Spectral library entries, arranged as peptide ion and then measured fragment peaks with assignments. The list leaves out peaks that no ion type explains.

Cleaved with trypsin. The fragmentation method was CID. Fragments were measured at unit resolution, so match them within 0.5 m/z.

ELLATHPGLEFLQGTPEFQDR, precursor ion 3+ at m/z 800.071
661.5	72	b12^2
669.4	45	y11^2
725.5	100	b13^2
754.0	57	b14^2
949.4	72	y8
950.4	32	y8 13C
991.0	51	b18^2
1078.5	33	y19^2
Conf.: 99%

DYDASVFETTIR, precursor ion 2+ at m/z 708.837
389.2	17	y3
394.1	17	b3
490.3	21	y4
619.4	23	y5
633.2	48	b6-H2O
651.3	42	b6
700.1	97	prec-H2O^2
766.4	100	y6
767.4	26	y6 13C
798.4	16	b7
865.4	24	y7
927.3	16	b8
952.5	30	y8
1023.6	13	y9
1028.5	13	b9
Conf.: 99%

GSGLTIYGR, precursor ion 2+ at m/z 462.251
232.1	4	y2
315.2	9	b4
395.2	13	y3
396.3	4	y3 13C
398.2	4	b5-H2O
416.2	8	b5
453.0	100	prec-H2O^2
508.3	13	y4
509.2	3	y4 13C
511.2	6	b6-H2O
529.2	4	b6
609.3	31	y5
610.3	10	y5 13C
722.4	4	y6
779.5	5	y7
Conf.: 99%

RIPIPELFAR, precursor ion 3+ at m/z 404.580
184.1	5	b3^2
246.1	4	y2
253.7	7	y4^2
270.2	4	b2
289.3	8	b5^2
353.8	15	b6^2
366.8	100	y6^2
393.2	23	y3
394.2	7	y3 13C
410.4	4	b7^2
480.4	52	b4
481.3	14	b4 13C
483.8	10	b8^2
506.3	13	y4
507.3	4	y4 13C
635.4	7	y5
636.3	2	y5 13C
706.4	9	b6
707.4	3	b6 13C
732.4	10	y6
733.4	4	y6 13C
Conf.: 99%